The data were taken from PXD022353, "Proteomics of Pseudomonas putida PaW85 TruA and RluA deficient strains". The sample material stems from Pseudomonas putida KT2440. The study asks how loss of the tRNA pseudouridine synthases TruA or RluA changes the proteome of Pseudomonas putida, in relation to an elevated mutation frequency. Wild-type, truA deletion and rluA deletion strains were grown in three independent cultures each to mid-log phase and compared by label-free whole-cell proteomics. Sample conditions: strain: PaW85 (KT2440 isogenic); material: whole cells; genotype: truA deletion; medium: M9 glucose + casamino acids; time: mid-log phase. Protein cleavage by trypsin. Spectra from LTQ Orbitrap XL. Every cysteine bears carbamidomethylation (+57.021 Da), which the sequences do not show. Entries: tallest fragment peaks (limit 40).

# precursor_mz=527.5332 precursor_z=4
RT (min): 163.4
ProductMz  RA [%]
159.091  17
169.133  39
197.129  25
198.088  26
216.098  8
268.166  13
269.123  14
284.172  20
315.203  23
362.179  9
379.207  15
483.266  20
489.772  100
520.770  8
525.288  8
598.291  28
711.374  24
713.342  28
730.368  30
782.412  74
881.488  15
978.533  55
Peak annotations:
489.772	y9(2+)
782.412	y7
978.533	y9
169.133	int. PV-CO
730.368	b6
713.342	b6-NH3
598.291	y5
198.088	int. GAS-H2O
197.129	int. PV
711.374	y6
284.172	y2
483.266	y4
379.207	b3
881.488	y8
268.166	int. APV
362.179	b3-NH3
216.098	int. GAS
520.770	b10-H2O(2+)
525.288	y10(2+)
Putative peptide: QIHFFGLGASAPVALDAQHK
ID confidence: almost certain, 99%
Modifications: none; Formula: C97H147N27O26; Theoretical neutral mass: 2106.1011 Da; Error: +1.2 ppm; Intensity explained: 91%; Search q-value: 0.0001; Protein's organism: Pseudomonas putida; Observed mass: 2106.104 Da